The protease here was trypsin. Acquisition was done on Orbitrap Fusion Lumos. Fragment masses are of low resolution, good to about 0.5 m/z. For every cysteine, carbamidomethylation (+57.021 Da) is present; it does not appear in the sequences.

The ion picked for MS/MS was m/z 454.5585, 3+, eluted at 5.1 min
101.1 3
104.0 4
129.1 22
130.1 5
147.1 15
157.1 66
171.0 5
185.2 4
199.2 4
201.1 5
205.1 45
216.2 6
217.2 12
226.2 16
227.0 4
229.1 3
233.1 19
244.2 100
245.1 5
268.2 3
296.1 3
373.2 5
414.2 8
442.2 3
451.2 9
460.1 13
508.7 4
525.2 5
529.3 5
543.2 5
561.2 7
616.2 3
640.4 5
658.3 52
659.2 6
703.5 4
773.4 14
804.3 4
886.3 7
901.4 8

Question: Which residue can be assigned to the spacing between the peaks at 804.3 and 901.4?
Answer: Taking the difference yields 97.1, in agreement with proline (P), residue mass 97.1.

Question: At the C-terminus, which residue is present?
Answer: Lysine, symbol K.

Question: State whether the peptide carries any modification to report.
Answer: No reportable modification.

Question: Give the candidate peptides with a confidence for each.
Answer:
* TMIDPTSKEDPK (99%)

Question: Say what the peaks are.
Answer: y1 +K = 147.1, y2 +P = 244.2, y5 +KED = 616.2, y6 +S = 703.5, y7 +T = 804.3, y8 +P = 901.4, y8^2 = 451.2, y9^2 +D = 508.7, b2 +TM = 233.1, y1-H2O = 129.1, y2-H2O = 226.2, y8-H2O^2 = 442.2, a2 = 205.1, imm. M = 104.0

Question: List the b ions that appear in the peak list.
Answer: b2.

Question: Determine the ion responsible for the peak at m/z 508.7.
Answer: Peak m/z 508.7 -> y9^2: the last 9 residues (DPTSKEDPK), charge 2+.

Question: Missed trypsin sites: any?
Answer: Missed sites: 1, after K8.